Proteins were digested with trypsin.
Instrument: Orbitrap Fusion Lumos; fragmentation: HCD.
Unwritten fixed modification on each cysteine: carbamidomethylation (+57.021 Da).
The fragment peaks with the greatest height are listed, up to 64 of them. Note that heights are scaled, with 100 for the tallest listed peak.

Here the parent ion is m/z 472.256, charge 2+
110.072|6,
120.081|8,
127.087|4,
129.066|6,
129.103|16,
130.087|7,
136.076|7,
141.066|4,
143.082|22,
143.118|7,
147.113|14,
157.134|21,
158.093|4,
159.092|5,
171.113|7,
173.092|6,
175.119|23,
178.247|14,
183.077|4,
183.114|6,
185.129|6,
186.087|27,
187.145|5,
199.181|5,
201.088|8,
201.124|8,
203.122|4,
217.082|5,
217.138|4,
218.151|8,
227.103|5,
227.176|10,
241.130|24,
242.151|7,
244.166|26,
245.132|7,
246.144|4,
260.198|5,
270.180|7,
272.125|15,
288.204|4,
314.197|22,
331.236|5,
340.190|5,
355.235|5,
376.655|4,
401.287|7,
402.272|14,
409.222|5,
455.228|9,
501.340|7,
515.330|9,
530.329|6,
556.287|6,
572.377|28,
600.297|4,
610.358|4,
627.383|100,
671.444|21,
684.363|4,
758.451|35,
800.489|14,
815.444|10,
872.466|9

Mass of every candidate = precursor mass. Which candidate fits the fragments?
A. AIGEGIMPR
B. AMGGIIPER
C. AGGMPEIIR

AGGMPEIIR, listed as C.

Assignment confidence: secure
Explained peaks: [(129.066, "b2"), (158.093, "a3"), (175.119, "y1"), (186.087, "b3"), (288.204, "y2"), (314.197, "y5 2+"), (340.190, "internal PEI"), (401.287, "y3"), (530.329, "y4"), (610.358, "y5-NH3"), (627.383, "y5"), (815.444, "y7"), (872.466, "y8")]